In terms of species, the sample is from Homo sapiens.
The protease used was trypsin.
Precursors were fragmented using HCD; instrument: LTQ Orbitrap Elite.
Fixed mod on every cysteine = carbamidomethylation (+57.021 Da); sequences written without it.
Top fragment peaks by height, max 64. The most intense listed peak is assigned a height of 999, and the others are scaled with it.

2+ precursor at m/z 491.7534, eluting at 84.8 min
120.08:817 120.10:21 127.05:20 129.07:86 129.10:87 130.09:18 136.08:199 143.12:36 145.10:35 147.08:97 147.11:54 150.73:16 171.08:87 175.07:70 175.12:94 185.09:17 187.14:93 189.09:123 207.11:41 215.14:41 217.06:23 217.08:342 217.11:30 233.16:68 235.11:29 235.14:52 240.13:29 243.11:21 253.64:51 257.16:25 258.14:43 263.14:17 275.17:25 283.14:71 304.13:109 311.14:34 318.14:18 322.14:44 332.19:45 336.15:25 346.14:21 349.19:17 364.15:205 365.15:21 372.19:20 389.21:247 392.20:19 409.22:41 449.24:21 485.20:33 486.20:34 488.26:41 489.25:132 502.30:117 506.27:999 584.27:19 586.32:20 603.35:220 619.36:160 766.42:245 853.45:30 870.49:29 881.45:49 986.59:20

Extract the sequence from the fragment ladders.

At charge 2+, a precursor m/z of 491.7534 gives a neutral mass of 981.492 Da.

Reading from the C-terminal end, the y series starts at water plus a proton (19.018):
y1 175.12: +156.10 = R
y3 409.22: +234.10 = a gap that may be A + Y, or F + S, or H + P (this step gives no order)
y4 506.27: +97.05 = P
y5 619.36: +113.09 = L/I
y6 766.42: +147.06 = F
y7 881.45: +115.03 = D
The whole peptide (MH+) lies 101.05 above the last y ion, matching T

b series, read from the N-terminus, starting from a proton (1.007):
b2 217.08: +216.07 = a gap that may be D + T, or E + S (this step gives no order)
b3 364.15: +147.07 = F

Together the steps give TDFLP[234.10 Da]R, with each open stretch written as its mass. Read L as L or I.

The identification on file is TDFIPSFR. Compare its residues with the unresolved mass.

The gap of 234.10 is SF, calculated 234.100.
Calculated mass 981.492 Da; observed 981.492 Da.

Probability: 99%
Fragment ions: 120.08: immonium F | 175.12: y1 | 185.09: PS internal | 189.09: a2 | 207.11: SF-CO internal | 217.08: b2 | 235.11: SF internal | 253.64: y4(2+) | 336.15: a3 | 346.14: b3-H2O | 364.15: b3 | 392.20: y3-NH3 | 409.22: y3 | 488.26: y4-H2O | 489.25: y4-NH3 | 506.27: y4 | 619.36: y5 | 766.42: y6 | 881.45: y7